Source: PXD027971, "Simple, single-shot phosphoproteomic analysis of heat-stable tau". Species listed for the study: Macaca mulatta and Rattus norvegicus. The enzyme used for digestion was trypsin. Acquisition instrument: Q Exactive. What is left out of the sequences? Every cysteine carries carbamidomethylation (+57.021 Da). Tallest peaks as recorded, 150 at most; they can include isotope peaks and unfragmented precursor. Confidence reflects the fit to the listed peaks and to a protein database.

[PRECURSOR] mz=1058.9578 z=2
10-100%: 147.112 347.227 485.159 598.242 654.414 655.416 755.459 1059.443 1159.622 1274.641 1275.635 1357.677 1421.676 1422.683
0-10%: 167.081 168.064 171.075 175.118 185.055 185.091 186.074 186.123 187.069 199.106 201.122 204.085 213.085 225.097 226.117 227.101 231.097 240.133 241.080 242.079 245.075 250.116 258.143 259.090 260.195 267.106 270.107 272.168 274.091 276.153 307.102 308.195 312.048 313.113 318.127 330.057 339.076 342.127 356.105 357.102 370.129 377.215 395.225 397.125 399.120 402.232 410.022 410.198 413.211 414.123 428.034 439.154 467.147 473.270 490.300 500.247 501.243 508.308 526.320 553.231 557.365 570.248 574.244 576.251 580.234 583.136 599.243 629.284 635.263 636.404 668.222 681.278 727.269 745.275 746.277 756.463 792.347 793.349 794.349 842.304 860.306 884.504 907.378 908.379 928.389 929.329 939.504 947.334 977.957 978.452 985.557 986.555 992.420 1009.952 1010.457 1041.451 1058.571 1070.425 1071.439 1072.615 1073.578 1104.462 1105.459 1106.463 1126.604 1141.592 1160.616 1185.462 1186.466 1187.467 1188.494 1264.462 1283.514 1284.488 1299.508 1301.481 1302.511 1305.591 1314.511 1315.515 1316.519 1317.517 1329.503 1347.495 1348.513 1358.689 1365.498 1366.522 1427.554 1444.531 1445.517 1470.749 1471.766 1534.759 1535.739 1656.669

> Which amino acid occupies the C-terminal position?
K = lysine.

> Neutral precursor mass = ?
2115.901 Da, found by subtracting 1.00728 from the m/z and multiplying the difference by 2.

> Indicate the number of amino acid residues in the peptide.
Number of residues: 20.

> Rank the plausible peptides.
#1 AGS(+79.97)DGDIM(+15.99)DSSTETPPISIK, near certain

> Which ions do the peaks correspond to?
y1	147.112
y2	260.195
y3	347.227
y5	557.365
y6	654.414
y7	755.459
y8	884.504
y9	985.557
y11	1159.622
y12	1274.641
y13	1421.676
y14	1534.759
b6	583.136
y6-H2O	636.404
y13-CH4SO	1357.677
b4-H3PO4	313.113
b6-H3PO4	485.159
b7-H3PO4	598.242
b8-H3PO4	745.275
b9-H3PO4	860.306
b10-H3PO4	947.334
b13-H3PO4	1264.462
b14-H3PO4	1365.498
precursor-H3PO4²⁺	1009.952
internal TP	199.106
internal IS	201.122
internal TE-H2O	213.085
internal TE	231.097
internal PPI	308.195
internal STE	318.127
internal PPIS	395.225
internal PPISI	508.308
b7-H3PO4 13C	599.243
y6 13C	655.416
b8-H3PO4 13C	746.277
y7 13C	756.463
y9 13C	986.555
precursor-H3PO4²⁺ 13C	1010.457
y11 13C	1160.616
y12 13C	1275.635
y13-CH4SO 13C	1358.689
y13 13C	1422.683